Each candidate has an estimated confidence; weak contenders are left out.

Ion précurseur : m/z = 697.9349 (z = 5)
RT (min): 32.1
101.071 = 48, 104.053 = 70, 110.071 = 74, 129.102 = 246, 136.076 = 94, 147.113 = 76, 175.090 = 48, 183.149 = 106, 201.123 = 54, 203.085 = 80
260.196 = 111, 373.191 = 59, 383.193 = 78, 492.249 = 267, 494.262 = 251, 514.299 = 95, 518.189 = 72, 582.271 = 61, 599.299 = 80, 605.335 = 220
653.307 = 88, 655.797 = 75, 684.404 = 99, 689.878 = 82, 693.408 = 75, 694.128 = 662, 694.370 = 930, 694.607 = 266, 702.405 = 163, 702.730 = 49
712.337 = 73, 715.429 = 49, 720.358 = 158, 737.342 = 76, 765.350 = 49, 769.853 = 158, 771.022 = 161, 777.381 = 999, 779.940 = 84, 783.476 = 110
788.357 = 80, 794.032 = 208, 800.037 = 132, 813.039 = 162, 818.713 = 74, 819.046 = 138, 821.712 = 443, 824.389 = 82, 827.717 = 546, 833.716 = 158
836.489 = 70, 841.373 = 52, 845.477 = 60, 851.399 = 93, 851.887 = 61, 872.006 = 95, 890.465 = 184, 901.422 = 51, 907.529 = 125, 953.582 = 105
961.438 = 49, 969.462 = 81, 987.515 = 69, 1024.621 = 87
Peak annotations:
  104.053 imm. M
  110.071 imm. H
  129.102 y1-H2O
  136.076 imm. Y
  147.113 y1
  175.090 a2
  203.085 b2
  260.196 y2
  383.193 internal-PLGD
  492.249 y4
  494.262 y9++
  582.271 b5
  605.335 y5
  653.307 b6
  655.797 b12++
  712.337 b13++
  720.358 y6
  737.342 b20+++
  769.853 b14++
  771.022 b21+++
  777.381 y7
  800.037 b22+++
  833.716 b23+++
  841.373 b8
  890.465 y8
  969.462 b9
  987.515 y9
Candidate peptides:
  MALEHAGMKPEDIDYVNTHGTSTPLGDICEIK (prob. 99%)
Molecular formula: C149H237N39O51S3; Backbone bonds with an ion: 19 of 31; From protein: 3-oxoacyl-[acyl-carrier-protein] synthase 2 (Amuc_1327, B2UKM8); Protein positions: 287-318; Species: Akkermansia muciniphila; Order taken from the database: M1-A2, L3-H5, G7-M8, P10-D12, Y15-G20, C29-E30
Likely interfering peptide: MLQAGIVGLPNVGK [z=2] - b3 373.191, y5 514.299, y7 684.404, y8 783.476, y10 953.582, y11 1024.621

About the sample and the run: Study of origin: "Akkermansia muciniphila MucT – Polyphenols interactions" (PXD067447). The sample derives from Akkermansia muciniphila ATCC BAA-835. The sample was digested using trypsin. Setup: Orbitrap Exploris 480, HCD.